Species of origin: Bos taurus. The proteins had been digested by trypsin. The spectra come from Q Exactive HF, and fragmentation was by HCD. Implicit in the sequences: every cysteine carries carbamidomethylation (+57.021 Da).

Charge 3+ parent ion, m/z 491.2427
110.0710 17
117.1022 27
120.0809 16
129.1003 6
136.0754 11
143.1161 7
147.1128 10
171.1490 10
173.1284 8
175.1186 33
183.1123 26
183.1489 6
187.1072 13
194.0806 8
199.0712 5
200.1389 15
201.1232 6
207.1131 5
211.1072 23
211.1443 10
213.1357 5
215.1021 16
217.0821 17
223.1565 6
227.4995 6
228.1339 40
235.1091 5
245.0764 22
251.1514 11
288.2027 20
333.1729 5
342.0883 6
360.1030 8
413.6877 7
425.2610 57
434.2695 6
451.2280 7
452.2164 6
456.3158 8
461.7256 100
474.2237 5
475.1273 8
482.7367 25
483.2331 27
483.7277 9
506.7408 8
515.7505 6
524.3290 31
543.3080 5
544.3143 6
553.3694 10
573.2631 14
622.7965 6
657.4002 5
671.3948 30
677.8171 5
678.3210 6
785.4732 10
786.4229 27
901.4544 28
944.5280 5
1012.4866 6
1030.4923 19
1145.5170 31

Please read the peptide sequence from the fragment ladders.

Precursor at m/z 491.2427 and 3+, hence neutral mass 1470.706 Da.

y ladder as read from the C-terminus, with water plus a proton (19.018) as the base:
y1 175.1186: +156.1008 = R
y2 288.2027: +113.0841 = L/I
y3 425.2610: +137.0583 = H
y4 524.3290: +99.0680 = V
y5 671.3948: +147.0658 = F
y6 786.4229: +115.0281 = D
y7 901.4544: +115.0315 = D
y8 1030.4923: +129.0379 = E
y9 1145.5170: +115.0247 = D
Last y ion to MH+: 326.20 = an unread stretch

Reading, N- to C-terminus: <gap 326.20>DEDDFVHLR (unresolved stretches are given as masses). Leu and Ile weigh the same, so both are written L.

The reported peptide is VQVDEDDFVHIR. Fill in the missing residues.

326.20 Da is VQV, whose residues add up to 326.195.
Its calculated mass is 1470.710 Da, and the precursor gives 1470.706.

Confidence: confident, 99%
Matched peaks: 175.1186 (y1 +R); 288.2027 (y2 +I); 425.2610 (y3 +H); 213.1357 (y3^2); 524.3290 (y4 +V); 671.3948 (y5 +F); 786.4229 (y6 +D); 901.4544 (y7 +D); 451.2280 (y7^2); 1030.4923 (y8 +E); 515.7505 (y8^2); 1145.5170 (y9 +D); 573.2631 (y9^2); 622.7965 (y10^2 +V); 228.1339 (b2 +VQ); 1012.4866 (y8-18); 506.7408 (y8-18^2); 677.8171 (y11-18^2); 211.1072 (b2-17); 200.1389 (a2); 187.1072 (internal VD-28); 215.1021 (internal VD); 217.0821 (internal DE-28); 223.1565 (internal HI-28); 245.0764 (internal DE); 251.1514 (internal HI); 360.1030 (internal DED); 475.1273 (internal DEDD); 110.0710 (H immonium); 120.0809 (F immonium); 678.3210 (y11-18^2+i)